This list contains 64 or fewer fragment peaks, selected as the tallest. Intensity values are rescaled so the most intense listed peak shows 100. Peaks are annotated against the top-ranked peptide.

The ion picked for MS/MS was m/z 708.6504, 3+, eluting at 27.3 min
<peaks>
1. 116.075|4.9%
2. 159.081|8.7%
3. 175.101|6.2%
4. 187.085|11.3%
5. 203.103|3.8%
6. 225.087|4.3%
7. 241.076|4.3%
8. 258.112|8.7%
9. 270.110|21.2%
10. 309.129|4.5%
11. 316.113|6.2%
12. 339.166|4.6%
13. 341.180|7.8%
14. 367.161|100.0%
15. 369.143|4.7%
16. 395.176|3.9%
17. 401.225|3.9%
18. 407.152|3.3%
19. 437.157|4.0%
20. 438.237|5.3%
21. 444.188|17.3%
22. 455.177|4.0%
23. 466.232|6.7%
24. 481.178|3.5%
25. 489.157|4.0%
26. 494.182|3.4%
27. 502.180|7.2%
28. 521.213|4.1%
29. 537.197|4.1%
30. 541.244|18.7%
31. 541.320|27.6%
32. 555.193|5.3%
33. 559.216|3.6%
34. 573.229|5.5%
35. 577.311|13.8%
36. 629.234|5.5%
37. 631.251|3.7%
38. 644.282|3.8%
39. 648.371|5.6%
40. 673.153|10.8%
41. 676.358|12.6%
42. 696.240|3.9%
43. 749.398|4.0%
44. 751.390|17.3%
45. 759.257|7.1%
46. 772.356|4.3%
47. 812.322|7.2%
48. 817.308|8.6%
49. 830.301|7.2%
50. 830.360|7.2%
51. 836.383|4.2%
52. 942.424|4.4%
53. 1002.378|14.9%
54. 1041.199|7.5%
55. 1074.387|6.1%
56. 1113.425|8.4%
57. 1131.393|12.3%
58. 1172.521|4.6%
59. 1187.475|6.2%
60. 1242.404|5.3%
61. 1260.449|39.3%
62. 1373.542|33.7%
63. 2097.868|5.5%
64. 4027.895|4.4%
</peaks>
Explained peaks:
m/z 751.390: y8
m/z 258.112: b3 +DAA
m/z 830.301: b9
m/z 1002.378: b11 +GD
m/z 1131.393: b12 +E
m/z 1260.449: b13 +E
m/z 1373.542: b14 +L
m/z 270.110: PGD internal
m/z 316.113: GEE internal
m/z 367.161: PPGD internal
m/z 466.232: PPGDV internal
Candidates:
1. DAAGEEGEAGDEELPLPPGDVG [0.90]
PTMs: none | Chemical formula: C88H134N22O39 | Monoisotopic mass: 2122.9179 Da | Mass error: +5.4 ppm | Cleavages seen: 6 of 21 | Source protein: Phosphatidylinositol 4-kinase type 2-beta (PI4K2B, Q8TCG2) | Taxon: Homo sapiens | Neutral mass: 2122.929 Da | Order not fixed by the main ion series: D1-A3, G4-A9, G10-D11, P15-G22

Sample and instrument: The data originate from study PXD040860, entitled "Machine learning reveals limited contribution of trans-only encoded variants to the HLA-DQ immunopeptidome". Organism: Homo sapiens. Experimental condition: run type: fraction series; strain: IHW09023; material: HLA-homozygous B lymphoblastoid cells; medium: RPMI with 15% fetal bovine serum and sodium pyruvate; extract: HLA-DQ-bound peptides (SPVL3 antibody affinity eluate); fraction: RP-HPLC fraction 21. Which protease was used? None; the peptides were measured undigested. Recorded on TripleTOF 5600.